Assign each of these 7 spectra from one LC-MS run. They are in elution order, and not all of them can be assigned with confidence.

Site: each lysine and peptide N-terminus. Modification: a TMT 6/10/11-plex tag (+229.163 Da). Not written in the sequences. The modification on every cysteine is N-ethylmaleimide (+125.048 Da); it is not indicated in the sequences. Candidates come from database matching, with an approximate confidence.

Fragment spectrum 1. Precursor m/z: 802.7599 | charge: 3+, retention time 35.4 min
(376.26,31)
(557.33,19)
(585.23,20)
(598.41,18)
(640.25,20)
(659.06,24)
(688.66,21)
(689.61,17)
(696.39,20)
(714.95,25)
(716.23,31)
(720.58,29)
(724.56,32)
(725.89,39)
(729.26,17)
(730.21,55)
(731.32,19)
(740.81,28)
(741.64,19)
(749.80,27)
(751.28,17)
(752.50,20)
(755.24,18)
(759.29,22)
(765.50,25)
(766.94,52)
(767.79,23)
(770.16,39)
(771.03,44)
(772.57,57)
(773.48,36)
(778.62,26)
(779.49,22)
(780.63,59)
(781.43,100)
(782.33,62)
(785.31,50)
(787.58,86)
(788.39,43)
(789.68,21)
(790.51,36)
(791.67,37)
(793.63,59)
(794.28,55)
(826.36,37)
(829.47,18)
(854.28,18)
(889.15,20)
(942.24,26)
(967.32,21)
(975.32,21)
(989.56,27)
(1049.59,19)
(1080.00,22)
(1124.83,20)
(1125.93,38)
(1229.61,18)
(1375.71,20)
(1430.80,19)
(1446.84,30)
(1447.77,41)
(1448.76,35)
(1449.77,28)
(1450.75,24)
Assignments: nothing assigned
Ranking: unassigned
Neutral mass: 2405.258 Da

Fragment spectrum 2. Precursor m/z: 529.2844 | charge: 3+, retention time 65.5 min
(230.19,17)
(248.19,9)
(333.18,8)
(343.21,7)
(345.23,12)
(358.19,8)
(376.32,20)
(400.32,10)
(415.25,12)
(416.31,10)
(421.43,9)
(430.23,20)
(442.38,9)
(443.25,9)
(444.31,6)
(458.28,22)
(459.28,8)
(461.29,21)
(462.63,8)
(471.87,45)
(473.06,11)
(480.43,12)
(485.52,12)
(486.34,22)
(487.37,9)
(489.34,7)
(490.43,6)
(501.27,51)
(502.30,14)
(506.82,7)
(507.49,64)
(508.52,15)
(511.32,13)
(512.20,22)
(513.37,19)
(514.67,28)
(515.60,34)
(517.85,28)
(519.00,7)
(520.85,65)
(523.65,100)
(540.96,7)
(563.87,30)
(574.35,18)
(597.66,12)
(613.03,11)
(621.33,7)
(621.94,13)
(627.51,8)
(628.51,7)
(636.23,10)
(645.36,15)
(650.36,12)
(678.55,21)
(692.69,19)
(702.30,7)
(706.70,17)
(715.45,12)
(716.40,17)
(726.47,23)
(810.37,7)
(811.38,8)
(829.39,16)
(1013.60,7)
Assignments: y3 +VAR = 345.23; b1 +Q = 358.19; b3 +EC = 715.45; b6++ +DIA = 507.49; b8++ +RA = 621.33; b10++ +VA = 706.70; prec-H2O+++ = 523.65
Ranking:
* QECDIARAVAR, probability 55%
* another sequence or form, probability 45%
Neutral mass: 1584.831 Da

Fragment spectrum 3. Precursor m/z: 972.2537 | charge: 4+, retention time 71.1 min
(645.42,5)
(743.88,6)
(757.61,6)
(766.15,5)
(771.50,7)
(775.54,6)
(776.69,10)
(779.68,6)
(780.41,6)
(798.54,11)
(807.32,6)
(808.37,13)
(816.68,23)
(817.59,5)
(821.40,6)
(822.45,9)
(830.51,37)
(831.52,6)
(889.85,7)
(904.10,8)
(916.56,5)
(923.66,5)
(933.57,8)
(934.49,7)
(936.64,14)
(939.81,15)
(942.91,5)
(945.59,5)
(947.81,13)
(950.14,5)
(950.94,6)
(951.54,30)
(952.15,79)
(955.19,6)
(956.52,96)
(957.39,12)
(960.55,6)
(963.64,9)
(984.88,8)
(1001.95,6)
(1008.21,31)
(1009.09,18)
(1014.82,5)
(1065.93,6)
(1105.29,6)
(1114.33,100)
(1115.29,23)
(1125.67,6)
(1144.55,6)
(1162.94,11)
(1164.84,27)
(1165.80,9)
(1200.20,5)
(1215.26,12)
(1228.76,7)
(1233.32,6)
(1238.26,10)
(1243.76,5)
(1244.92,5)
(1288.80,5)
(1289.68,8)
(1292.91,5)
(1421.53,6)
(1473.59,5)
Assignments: y8 = 956.52; y10 +TS = 1144.55; b11++ = 816.68; b31+++ = 1238.26; b5-H2O = 923.66; y8 M+1 = 957.39
Ranking:
* KAVLASMDNENM[+15.9949]HTPDIGGQGTTSQAIQDIIR, probability 60%
* KAVLASM[+15.9949]DNENMHTPDIGGQGTTSQAIQDIIR, probability 30%
Protein: Isocitrate dehydrogenase [NAD] subunit gamma 1, mitochondrial (Idh3g, P70404)
Species: Mus musculus
Neutral mass: 3884.986 Da

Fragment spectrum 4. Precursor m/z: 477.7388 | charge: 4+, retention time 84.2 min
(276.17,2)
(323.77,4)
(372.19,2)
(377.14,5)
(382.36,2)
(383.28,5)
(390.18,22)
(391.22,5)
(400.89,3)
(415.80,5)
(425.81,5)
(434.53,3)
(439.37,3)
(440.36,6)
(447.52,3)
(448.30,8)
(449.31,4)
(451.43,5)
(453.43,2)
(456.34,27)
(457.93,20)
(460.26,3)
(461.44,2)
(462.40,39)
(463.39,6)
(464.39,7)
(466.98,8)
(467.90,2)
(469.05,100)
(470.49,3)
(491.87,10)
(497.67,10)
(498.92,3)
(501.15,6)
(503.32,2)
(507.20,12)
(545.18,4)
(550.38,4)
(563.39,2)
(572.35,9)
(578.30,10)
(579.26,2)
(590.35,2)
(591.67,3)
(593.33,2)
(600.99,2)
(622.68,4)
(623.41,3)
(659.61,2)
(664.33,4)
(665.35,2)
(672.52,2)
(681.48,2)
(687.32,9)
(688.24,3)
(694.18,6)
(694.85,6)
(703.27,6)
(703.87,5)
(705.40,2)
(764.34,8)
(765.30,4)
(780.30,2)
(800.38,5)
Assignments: nothing assigned
Ranking: no reliable match
Neutral mass: 1906.926 Da

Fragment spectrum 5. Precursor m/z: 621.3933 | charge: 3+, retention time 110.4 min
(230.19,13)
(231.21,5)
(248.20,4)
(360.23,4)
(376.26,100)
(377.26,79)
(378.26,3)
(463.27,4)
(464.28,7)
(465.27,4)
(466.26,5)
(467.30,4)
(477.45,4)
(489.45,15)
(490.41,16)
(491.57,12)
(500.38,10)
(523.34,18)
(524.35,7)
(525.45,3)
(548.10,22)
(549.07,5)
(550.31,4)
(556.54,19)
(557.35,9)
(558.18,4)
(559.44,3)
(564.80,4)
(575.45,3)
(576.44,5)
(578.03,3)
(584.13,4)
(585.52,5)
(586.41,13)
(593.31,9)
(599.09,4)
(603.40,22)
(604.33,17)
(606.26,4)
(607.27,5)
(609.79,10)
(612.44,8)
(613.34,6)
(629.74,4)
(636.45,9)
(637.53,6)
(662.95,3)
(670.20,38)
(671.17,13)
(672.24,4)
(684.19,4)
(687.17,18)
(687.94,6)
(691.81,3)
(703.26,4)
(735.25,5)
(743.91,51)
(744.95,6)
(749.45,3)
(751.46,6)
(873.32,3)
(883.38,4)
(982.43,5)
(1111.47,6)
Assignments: y1 +K = 376.26; y2 +L = 489.45; y7++ = 609.79; y9++ +QR = 751.46; b9++ = 743.91
Ranking:
* MQRNGISKLK, probability 60%
* another sequence or form, probability 40%
Neutral mass: 1861.158 Da

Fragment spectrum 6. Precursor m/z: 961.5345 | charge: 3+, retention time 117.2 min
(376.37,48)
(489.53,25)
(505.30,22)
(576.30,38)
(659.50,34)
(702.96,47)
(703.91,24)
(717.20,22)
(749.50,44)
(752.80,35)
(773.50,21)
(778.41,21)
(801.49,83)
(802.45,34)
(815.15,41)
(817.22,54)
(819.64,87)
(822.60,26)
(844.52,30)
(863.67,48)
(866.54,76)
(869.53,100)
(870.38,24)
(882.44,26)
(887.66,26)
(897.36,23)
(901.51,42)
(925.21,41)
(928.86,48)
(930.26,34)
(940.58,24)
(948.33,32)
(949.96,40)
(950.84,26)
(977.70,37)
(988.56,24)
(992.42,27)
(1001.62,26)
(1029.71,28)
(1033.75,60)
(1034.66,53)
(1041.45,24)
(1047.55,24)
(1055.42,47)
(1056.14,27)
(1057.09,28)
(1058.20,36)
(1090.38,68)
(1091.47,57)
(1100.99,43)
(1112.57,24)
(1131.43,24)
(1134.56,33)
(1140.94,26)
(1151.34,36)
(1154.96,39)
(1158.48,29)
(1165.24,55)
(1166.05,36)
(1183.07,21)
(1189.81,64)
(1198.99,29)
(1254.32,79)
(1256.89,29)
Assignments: y1 +K = 376.37; y2 +L = 489.53; y4 +GI = 659.50; y5 +N = 773.50; y6 +A = 844.52; y7 +G = 901.51; y8 +S = 988.56; y16++ = 949.96; y18++ +PS = 1041.45; b5 = 801.49; b11++ = 702.96; b12++ +V = 752.80; b13++ +E = 817.22; b14++ +V = 866.54; b15++ +Y = 948.33; b18++ +SGA = 1055.42; b19++ +N = 1112.57; b20++ +G = 1140.94; b22++ +IL = 1254.32; y16-H2O++ = 940.58; b5 M+1 = 802.45
Ranking:
* IITMLPSSM[+15.9949]NAVEVYSGANGILK, probability 75%
* IITM[+15.9949]LPSSMNAVEVYSGANGILK, probability 15%
Protein: 3-hydroxyisobutyrate dehydrogenase, mitochondrial (Hibadh, Q99L13)
Species: Mus musculus
Neutral mass: 2881.582 Da

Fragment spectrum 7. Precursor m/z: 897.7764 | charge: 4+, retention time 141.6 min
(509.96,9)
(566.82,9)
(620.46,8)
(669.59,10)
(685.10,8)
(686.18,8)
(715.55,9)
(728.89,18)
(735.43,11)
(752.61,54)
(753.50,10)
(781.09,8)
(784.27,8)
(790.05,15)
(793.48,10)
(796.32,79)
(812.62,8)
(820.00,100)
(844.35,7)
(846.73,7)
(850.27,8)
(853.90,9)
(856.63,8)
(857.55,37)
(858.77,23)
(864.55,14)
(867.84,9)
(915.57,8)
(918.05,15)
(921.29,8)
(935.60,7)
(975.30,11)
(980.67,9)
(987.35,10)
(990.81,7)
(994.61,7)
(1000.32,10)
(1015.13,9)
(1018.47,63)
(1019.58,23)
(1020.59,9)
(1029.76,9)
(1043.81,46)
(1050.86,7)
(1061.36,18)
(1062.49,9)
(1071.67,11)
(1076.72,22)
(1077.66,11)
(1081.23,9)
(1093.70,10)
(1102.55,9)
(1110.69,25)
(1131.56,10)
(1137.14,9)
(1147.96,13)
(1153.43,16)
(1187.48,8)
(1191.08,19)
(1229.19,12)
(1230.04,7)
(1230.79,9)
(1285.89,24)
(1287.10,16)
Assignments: y5 = 793.48; y6 +A = 864.55; y8 +PG = 1018.47; y8++ = 509.96; y9 +L = 1131.56; b14++ = 994.61; b17++ +LTA = 1137.14; b19++ +LA = 1229.19; b20++ +L = 1285.89; y7 or y16++ = 921.29; y8 M+1 = 1019.58
Ranking:
* FKVGSNDLTLVNLQLTALALPGAENSSK, probability 85%
* another sequence or form, probability 15%
Monoisotopic mass: 3587.0543 Da
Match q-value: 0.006
Protein: Endonuclease/exonuclease/phosphatase family domain-containing protein 1 (Eepd1, Q3TGW2)
Species: Mus musculus
Neutral mass: 3587.076 Da
Order not shown by the fragments: F1-Q14, L15-A17, L18-A19, P21-G22, E24-K28

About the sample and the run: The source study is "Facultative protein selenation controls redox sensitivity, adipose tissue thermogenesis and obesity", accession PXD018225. Material from Mus musculus was analysed. Protein cleavage by trypsin. MS instrument: LTQ Orbitrap Velos | fragmentation: CID. MS2 resolution: low (0.5 m/z tolerance).